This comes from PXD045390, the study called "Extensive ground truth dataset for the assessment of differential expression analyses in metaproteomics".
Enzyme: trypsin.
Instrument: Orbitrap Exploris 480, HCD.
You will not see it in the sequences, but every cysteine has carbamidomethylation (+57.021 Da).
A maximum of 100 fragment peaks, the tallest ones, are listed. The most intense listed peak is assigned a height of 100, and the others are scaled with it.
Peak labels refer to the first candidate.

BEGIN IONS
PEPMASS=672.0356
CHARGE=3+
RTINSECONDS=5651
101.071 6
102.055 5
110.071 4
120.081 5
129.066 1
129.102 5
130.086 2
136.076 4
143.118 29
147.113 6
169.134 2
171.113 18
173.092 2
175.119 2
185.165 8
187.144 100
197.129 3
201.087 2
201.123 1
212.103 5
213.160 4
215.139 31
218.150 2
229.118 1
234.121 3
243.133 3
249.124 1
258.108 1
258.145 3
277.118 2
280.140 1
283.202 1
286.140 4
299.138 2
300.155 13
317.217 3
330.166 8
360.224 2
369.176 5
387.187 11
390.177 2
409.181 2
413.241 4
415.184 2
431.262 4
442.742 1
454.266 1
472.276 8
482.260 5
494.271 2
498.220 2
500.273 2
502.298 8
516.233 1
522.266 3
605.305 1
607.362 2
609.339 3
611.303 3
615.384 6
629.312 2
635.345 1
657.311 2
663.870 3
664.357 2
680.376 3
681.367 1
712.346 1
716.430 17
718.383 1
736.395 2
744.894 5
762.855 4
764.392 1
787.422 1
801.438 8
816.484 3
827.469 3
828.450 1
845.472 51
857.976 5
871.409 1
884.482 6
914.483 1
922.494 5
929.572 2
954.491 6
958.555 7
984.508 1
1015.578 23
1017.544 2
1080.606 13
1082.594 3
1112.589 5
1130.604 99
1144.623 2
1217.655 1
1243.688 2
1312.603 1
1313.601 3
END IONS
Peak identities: y1 = 147.113, y2 = 218.150, y4 = 360.224, y9 = 787.422, y10 = 884.482, y10++ = 442.742, y12 = 1080.606, y13 = 1217.655, y13++ = 609.339, y15++ = 680.376, y16++ = 744.894, y17++ = 801.438, y18++ = 857.976, y19++ = 922.494, b2 = 171.113, b3 = 300.155, b4 = 413.241, b11 = 1130.604, y1-H2O = 129.102, y1-NH3 = 130.086, y2-NH3 = 201.123, a2 = 143.118, internal-DAA = 258.108, internal-AAH = 280.140, internal-EAAH = 409.181, Imm-E = 102.055, Imm-H = 110.071
Possible identities:
* GIEIIEAAHPVPDAAGLAAAK (tentative)
* GIEILEAAHPVPDAAGLAAAK (tentative)
Likely interfering peptide: TIDGIETLANGIK, charge 2, m/z 672.87; its peaks: b2 = 215.139, y3 = 317.217, b3 = 330.166, b4 = 387.187, y4 = 431.262, b5 = 500.273, y5 = 502.298, y6 = 615.384, b6 = 629.312, y7 = 716.430, y8 = 845.472, b9 = 914.483, y9 = 958.555, y10 = 1015.578, y12 = 1243.688